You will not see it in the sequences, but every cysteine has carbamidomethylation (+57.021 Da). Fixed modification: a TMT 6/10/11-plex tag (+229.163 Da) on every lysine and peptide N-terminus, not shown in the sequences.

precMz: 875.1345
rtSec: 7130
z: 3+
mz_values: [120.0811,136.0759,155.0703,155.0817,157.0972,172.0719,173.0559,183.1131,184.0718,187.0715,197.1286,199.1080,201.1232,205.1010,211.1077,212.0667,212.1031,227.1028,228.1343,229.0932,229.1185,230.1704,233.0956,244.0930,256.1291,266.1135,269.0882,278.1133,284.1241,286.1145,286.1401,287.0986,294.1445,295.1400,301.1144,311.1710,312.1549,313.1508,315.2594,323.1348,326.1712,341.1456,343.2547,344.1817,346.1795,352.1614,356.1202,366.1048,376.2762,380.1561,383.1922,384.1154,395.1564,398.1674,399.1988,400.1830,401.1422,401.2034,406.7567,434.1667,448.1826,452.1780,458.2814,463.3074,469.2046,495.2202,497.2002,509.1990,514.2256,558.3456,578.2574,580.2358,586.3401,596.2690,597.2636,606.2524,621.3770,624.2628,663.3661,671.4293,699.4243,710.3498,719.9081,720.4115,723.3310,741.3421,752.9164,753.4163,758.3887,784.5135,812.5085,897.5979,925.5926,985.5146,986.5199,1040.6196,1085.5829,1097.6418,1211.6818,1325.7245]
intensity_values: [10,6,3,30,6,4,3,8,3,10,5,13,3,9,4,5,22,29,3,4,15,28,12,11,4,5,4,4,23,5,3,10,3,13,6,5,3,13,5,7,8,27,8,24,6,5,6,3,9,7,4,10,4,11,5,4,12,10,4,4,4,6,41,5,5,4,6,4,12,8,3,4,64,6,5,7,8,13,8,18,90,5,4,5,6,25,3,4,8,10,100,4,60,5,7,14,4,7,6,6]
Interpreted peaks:
155.08 → PG internal
172.07 → GN internal
173.06 → N[Deamidated]G internal
187.07 → GE internal
197.13 → VP internal
199.11 → PE-CO internal
205.10 → TM-CO internal
212.10 → PGG internal
227.10 → PE internal
228.13 → NI internal
229.09 → NN internal
229.12 → y2-H2O
230.17 → cleaved tag
233.10 → TM internal
244.09 → DQ internal
266.11 → EGP-H2O internal
284.12 → EGP internal
286.11 → GNN internal
286.14 → LN[Deamidated]G internal
287.10 → N[Deamidated]GN internal
301.11 → GGEG internal
311.17 → VPGG internal
315.26 → a1
326.17 → y3-H2O
341.15 → PGGE internal
343.25 → b1
344.18 → y3
346.18 → ITM internal
383.19 → y4-H2O
398.17 → PGGEG internal
399.20 → GNNI internal
400.18 → LN[Deamidated]GN internal
401.14 → N[Deamidated]GNN internal
401.20 → y4
458.28 → b2
495.22 → PGGEGP internal
558.35 → a3
586.34 → b3
671.43 → a4
699.42 → b4
723.33 → y8-H2O
741.34 → y8
784.51 → a5
812.51 → b5
897.60 → a6
925.59 → b6
1040.62 → b7
1097.64 → b8
1211.68 → b9
1325.72 → b10
Proposed peptide: LDQILLN[Deamidated]GNNITMLVPGGEGPEV
Conf.: 0.99
Formula: C112[13C]4H192N27[15N]O38S
Calculated mass: 2622.3778 Da
Explained intensity: 74%
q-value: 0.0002
Protein: U6 snRNA-associated Sm-like protein LSm5 (Lsm5, P62322)
Residues: 69-91
Species: Mus musculus
Stretches of unproven order: I11-V15, P16-E19, P21-V23

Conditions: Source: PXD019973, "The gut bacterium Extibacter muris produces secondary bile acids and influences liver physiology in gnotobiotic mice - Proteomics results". The sample was obtained from Mus musculus. Sample conditions: material: liver. Enzyme: trypsin. Run on Q Exactive HF.